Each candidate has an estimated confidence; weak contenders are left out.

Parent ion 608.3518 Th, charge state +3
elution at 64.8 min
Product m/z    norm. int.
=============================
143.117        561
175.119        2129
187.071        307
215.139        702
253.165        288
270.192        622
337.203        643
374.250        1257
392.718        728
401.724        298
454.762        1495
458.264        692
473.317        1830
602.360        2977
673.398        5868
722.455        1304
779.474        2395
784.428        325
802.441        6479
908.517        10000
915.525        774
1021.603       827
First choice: LRDIIAEPLRSPWTR
Estimated confidence: 0.70
Not ruled out: other, probability 0.30
Fragment annotation: [(175.119, "y1"), (253.165, "b2-NH3"), (270.192, "b2"), (392.718, "y6-H2O^2"), (401.724, "y6^2"), (454.762, "b8^2"), (458.264, "y7^2"), (784.428, "y6-H2O"), (802.441, "y6"), (908.517, "b8"), (915.525, "y7"), (1021.603, "b9")]

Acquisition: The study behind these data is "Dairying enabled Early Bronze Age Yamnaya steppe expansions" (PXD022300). Protease for the digest: trypsin. Acquired on Q Exactive HF.